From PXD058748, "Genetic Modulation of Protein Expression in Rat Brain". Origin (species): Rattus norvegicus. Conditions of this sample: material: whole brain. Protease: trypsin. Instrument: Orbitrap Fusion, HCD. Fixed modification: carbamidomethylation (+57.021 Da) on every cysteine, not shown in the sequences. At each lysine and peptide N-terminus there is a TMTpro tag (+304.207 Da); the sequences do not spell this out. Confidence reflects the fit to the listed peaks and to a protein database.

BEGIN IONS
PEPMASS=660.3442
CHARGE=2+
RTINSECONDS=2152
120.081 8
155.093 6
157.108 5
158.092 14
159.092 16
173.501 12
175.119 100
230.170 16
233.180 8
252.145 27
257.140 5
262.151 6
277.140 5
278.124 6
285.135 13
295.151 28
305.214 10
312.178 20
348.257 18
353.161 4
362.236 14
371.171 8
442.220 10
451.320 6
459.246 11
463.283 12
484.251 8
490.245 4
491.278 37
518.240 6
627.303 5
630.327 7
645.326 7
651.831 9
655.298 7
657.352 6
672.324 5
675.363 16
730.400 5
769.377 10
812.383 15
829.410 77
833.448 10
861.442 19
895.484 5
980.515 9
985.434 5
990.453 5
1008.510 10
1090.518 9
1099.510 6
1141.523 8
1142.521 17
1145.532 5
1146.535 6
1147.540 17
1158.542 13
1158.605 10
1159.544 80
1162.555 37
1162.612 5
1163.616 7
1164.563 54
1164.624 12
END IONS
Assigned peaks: y1+ (175.119); y2+ (312.178); y3+ (459.246); y4+ (645.326); y6+ (829.410); b1+ (362.236); b2+ (491.278); b4+ (675.363); b5+ (861.442); b6+ (1008.510); y1-H2O+ (157.108); y1-NH3+ (158.092); y2-NH3+ (295.151); y3-NH3+ (442.220); y6-NH3+ (812.383); b4-H2O+ (657.352); a2+ (463.283); a5+ (833.448); a6+ (980.515); p-NH3++ (651.831); int FH-CO (257.140); int FH (285.135); int PSW-H2O (353.161); int PSW (371.171); int PSWF (518.240); int PSWFH (655.298); imm(F) (120.081); imm(W) (159.092); intact tag (305.214)
Best match: GEPSWFHR
Estimated confidence: almost certain, 99%
Modifications: only the fixed ones
Formula: C55[13C]7H87N15[15N]2O15
Mass error: -0.4 ppm
Intensity explained: 53%
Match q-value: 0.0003
Source protein: Transgelin-3 (Tagln3, P37805)
Taxon: Rattus norvegicus
Measured neutral mass: 1318.674 Da